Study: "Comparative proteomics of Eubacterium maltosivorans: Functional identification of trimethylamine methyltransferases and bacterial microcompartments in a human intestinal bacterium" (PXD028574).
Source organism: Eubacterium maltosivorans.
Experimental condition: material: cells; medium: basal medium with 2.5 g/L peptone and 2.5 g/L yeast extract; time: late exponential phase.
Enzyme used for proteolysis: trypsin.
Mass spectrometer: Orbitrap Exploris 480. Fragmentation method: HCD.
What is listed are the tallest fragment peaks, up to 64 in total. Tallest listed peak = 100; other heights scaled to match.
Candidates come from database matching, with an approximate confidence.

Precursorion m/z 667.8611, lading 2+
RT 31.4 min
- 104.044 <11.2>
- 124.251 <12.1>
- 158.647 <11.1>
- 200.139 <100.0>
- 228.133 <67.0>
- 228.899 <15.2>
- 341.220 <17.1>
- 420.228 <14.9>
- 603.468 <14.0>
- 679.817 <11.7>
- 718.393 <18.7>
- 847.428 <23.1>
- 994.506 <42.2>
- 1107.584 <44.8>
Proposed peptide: NILFEGQLAAMK
Probability correct: 0.90
Modifications: none; Theoretical neutral mass: 1333.7064 Da; Error: +0.9 ppm; Intensity explained: 81%; Backbone bonds with an ion: 5 of 11; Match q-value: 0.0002; Protein match: Adenylosuccinate synthetase (purA, A0A4P9C7V0); Location: 212-223; Species: Eubacterium maltosivorans; Precursor neutral mass: 1333.708 Da; Stretches of unproven order: N1-I2, G6-L8, A9-K12
Assignments:
a2 200.139
b2 228.133
b3 341.220
y4 420.228
y7 718.393
y8 847.428
y9 994.506
y10 1107.584